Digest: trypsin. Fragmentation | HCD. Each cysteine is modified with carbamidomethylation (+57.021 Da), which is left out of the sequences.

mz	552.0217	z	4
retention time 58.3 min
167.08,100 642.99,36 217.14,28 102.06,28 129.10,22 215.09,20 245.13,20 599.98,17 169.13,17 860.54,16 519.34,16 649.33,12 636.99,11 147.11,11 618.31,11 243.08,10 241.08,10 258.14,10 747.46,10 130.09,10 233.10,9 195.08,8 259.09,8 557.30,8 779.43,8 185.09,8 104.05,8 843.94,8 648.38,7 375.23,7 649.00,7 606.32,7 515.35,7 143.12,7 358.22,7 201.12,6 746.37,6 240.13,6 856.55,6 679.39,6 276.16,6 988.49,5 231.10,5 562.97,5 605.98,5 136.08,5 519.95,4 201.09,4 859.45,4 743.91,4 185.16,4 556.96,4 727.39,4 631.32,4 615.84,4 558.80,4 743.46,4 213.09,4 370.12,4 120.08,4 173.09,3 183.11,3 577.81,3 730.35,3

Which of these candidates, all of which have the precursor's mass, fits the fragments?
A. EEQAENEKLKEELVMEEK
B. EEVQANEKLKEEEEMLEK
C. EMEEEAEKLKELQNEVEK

C, EMEEEAEKLKELQNEVEK. Matches (b and y ions) = 3 for A, 4 for B and 17 for C.

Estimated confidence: 0.99
Annotation:
mz,ion
147.11,y_1
276.16,y_2
375.23,y_3
618.31,y_5
746.37,y_6
859.45,y_7
988.49,y_8
558.80,y_9 2+
679.39,y_11 2+
743.91,y_12 2+
779.43,y_13 2+
519.95,y_13 3+
843.94,y_14 2+
562.97,y_14 3+
605.98,y_15 3+
649.00,y_16 3+
730.35,b_12 2+
129.10,y_1-H2O
130.09,y_1-NH3
258.14,y_2-H2O
243.08,b_2-H2O
102.06,a_1
233.10,a_2
104.05,immonium M
606.32,y_15 3+ 13C
649.33,y_16 3+ 13C